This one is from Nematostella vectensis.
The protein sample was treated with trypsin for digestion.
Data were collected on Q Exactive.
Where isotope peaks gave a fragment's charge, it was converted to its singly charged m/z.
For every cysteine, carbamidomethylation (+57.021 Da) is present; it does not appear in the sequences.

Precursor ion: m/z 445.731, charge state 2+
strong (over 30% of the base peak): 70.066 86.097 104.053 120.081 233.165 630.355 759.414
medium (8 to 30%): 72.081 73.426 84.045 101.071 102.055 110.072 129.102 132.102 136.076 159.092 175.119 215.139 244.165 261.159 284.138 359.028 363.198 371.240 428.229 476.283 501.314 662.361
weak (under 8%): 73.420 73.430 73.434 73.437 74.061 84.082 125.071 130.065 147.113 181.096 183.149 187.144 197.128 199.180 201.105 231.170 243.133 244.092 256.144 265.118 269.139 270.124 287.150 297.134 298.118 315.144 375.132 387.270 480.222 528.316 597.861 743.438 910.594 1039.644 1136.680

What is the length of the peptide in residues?
7 amino acid residues.

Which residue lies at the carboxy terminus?
The residue is arginine (R).

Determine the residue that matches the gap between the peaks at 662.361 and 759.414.
The match is proline (P): gap 97.053, residue mass 97.053.

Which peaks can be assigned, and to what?
175.119 (y1); 363.198 (y3); 476.283 (y4); 662.361 (y5); 759.414 (y6); 201.105 (a2); 187.144 (internal-LT-CO); 197.128 (internal-LT-H2O); 215.139 (internal-LT); 256.144 (internal-PW-CO); 284.138 (internal-PW); 70.066 (Imm-P); 74.061 (Imm-T); 86.097 (Imm-L/I); 104.053 (Imm-M); 159.092 (Imm-W)

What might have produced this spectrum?
MPWLTSR
Confidence in the match: secure, 98%

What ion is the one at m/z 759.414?
The peak at m/z 759.414 is the ion y6, which here means the last 6 residues (PWLTSR), charge 1+.